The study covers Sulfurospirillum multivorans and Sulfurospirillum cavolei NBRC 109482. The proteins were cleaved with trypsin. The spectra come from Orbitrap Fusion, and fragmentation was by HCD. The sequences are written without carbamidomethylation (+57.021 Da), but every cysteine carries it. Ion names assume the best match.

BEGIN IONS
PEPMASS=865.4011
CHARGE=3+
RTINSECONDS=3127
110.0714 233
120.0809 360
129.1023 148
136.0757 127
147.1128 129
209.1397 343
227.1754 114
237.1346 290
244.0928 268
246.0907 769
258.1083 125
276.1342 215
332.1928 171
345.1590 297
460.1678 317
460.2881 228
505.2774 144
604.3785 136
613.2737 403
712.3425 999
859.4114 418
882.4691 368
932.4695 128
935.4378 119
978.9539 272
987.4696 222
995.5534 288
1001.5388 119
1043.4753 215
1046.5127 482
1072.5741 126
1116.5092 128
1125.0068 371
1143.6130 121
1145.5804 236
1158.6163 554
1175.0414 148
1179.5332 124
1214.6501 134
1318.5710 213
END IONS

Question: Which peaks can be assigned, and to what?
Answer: y1 +K (147.1128), y3 +NA (332.1928), y4 +K (460.2881), y8 (932.4695), y9 +N (1046.5127), y10 +V (1145.5804), y21²⁺ (1179.5332), b2 +HV (237.1346), b6 (613.2737), b7 +V (712.3425), b8 +F (859.4114), b9 +Q (987.4696), b10 +E (1116.5092), b12 +SD (1318.5710), y1-H2O (129.1023), a2 (209.1397), internal-QE (258.1083), internal-FQ (276.1342), internal-MVN (345.1590), internal-QESD (460.1678), imm(H) (110.0714), imm(F) (120.0809)

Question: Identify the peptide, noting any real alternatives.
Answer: HVDGGFVFQESDMVNDDEIKNAK, 99%
Looks chimeric with: GSASDVAAAVESAQIAQR (2+, m/z 865.94): y9 (1001.5388), y10 (1072.5741), y11 (1143.6130), y12 (1214.6501)